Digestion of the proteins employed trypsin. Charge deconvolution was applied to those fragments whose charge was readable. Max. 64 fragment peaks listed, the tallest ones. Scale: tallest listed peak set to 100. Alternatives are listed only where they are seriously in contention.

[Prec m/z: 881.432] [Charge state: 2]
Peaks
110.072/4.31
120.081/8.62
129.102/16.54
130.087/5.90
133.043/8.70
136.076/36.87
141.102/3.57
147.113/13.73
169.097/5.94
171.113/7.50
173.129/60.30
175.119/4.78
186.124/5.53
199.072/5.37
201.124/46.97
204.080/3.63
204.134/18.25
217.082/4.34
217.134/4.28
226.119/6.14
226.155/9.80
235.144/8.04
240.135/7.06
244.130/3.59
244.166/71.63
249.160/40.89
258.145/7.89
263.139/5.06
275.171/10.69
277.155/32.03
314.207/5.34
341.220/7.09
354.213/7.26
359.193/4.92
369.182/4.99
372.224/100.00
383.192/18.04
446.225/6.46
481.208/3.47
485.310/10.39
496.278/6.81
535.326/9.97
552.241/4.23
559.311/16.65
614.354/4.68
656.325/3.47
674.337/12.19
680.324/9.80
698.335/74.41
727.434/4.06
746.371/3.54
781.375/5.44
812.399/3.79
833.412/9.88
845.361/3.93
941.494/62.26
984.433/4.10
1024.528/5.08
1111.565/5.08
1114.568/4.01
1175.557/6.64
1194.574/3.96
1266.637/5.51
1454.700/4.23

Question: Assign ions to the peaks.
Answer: y1 = 147.11; y2 = 244.17; y3 = 359.19; y4 = 446.23; y5 = 559.31; y9 = 941.49; y11 = 1175.56; y15(2+) = 781.38; b2 = 201.12; b3 = 314.21; b7 = 674.34; y1-H2O = 129.10; y1-NH3 = 130.09; y2-H2O = 226.16; y10-CH4SO = 1024.53; y11-CH4SO = 1111.57; b7-H2O = 656.33; b15-CH4SO = 1454.70; a2 = 173.13; LGS-H2O internal = 240.14; LGS internal = 258.15; PGLD internal = 383.19; PGLDL internal = 496.28

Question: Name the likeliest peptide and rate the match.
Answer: SILGSESM[+15.9949]PGLDLSDPK
Confidence: 99%

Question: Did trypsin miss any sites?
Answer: The peptide contains none.

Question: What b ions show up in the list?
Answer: b2, b3 and b7.

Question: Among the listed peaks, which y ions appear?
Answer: y1, y2, y3, y4, y5, y9, y11 and y15.